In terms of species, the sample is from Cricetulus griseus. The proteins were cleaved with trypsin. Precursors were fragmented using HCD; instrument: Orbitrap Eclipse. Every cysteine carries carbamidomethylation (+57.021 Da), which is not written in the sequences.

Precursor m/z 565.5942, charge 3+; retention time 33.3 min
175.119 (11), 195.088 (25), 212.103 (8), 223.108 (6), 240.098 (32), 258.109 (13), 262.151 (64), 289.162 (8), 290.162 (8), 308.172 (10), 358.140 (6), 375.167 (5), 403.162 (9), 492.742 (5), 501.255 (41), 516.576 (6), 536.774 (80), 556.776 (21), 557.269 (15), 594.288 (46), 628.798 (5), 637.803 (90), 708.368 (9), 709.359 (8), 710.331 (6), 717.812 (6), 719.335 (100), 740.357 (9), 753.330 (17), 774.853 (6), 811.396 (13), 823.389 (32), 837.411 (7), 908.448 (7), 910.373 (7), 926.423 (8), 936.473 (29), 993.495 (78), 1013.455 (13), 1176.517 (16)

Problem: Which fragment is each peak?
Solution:
- y1, 175.119
- b2-H2O, 240.098
- b2, 258.109
- y2, 262.151
- b3-H2O, 403.162
- y8-NH3++, 492.742
- y8++, 501.255
- y9++, 536.774
- y10++, 594.288
- y11-H2O++, 628.798
- y11++, 637.803
- y12-H2O++, 710.331
- y12++, 719.335
- PEEIRD internal, 740.357
- y13-NH3++, 774.853

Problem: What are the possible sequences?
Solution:
1. EQYSDAPEEIRDSR (99%)
Looks chimeric with: HGINCFINR, 2+, precursor 565.78. Ions: b2 195.088, y2 289.162, b3 308.172, y6 823.389, y7 936.473, y8 993.495